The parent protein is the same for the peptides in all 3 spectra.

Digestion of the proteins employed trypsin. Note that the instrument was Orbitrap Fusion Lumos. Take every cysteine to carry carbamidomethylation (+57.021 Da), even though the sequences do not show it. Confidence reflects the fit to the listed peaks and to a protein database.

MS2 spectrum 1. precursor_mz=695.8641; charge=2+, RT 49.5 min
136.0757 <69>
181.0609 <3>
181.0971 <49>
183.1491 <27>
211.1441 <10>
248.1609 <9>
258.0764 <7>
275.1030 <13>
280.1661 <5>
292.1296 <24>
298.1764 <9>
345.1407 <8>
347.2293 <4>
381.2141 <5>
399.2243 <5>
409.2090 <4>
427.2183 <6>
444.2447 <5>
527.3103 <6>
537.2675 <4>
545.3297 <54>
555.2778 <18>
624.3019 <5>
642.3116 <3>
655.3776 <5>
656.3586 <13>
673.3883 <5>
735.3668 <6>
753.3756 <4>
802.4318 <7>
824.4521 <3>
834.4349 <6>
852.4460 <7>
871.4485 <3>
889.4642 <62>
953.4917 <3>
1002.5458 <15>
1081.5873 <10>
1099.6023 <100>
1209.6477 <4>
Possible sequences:
* YQPISEQPTVTK (99%)
Explained peaks:
136.0757: imm Y
183.1491: int(PI-CO)
211.1441: int(PI)
248.1609: y2
275.1030: b2-NH3
280.1661: int(PIS-H2O)
292.1296: b2
298.1764: int(PIS)
345.1407: int(SEQ)
347.2293: y3
399.2243: int(PTVT)
427.2183: int(PISE)
545.3297: y5
555.2778: int(PISEQ)
655.3776: y6-H2O
656.3586: y6-NH3
673.3883: y6
802.4318: y7
871.4485: y8-H2O
889.4642: y8
1002.5458: y9
1081.5873: y10-H2O
1099.6023: y10
1209.6477: y11-H2O

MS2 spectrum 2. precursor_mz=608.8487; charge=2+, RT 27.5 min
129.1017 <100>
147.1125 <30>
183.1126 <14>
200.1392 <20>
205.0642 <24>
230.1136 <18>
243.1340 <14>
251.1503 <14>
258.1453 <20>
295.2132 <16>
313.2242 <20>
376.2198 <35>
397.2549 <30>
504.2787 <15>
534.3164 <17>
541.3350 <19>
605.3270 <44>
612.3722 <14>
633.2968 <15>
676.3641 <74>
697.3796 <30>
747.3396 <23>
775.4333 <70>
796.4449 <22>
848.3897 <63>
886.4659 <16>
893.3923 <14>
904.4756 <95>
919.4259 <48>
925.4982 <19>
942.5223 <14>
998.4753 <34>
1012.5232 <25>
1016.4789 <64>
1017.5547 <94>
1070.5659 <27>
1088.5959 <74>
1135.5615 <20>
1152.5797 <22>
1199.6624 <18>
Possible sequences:
* KAIEVATQTQK (99%)
Explained peaks:
129.1017: y1-H2O
147.1125: y1
183.1126: b2-NH3
200.1392: b2
230.1136: int(TQ)
243.1340: int(IE)
258.1453: y2-NH3
295.2132: b3-H2O
313.2242: b3
376.2198: y3
504.2787: y4
541.3350: b5
605.3270: y5
612.3722: b6
676.3641: y6
775.4333: y7
886.4659: y8-H2O
904.4756: y8
925.4982: b9-NH3
942.5223: b9
1017.5547: y9
1088.5959: y10
Probable co-eluting peptide: M[+15.9949]GSEVYHHLK/2 at m/z 608.79, with b2 205.0642, y3 397.2549, y4 534.3164, y5 697.3796, y6 796.4449, y8 1012.5232

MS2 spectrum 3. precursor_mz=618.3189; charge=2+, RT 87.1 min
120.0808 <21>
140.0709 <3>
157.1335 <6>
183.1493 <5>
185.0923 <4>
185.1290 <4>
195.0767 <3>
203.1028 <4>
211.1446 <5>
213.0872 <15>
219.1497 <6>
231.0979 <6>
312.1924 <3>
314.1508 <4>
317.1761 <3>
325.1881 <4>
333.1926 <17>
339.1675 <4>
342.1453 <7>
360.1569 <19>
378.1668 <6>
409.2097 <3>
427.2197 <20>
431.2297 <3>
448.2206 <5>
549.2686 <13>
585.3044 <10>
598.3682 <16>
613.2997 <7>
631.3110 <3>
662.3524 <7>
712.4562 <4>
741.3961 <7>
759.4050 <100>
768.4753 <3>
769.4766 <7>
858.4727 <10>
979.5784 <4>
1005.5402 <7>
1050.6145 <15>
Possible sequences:
* ETFVPLTDWK (99%)
Explained peaks:
120.0808: imm F
183.1493: int(PL-CO)
203.1028: a2
211.1446: int(PL)
213.0872: b2-H2O
231.0979: b2
312.1924: int(PLT)
333.1926: y2
360.1569: b3-H2O
378.1668: b3
427.2197: int(PLTD)
448.2206: y3
549.2686: y4
613.2997: int(PLTDW)
662.3524: y5
741.3961: y6-H2O
759.4050: y6
858.4727: y7
1005.5402: y8

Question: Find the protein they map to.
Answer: Multifunctional fusion protein (g.33760, A0A1B6GJ23, Cuerna arida).

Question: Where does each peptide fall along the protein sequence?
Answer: KAIEVATQTQK (109-119), YQPISEQPTVTK (188-199), ETFVPLTDWK (555-564).

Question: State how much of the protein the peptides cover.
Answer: They account for 33 of the protein's 569 residues (6%).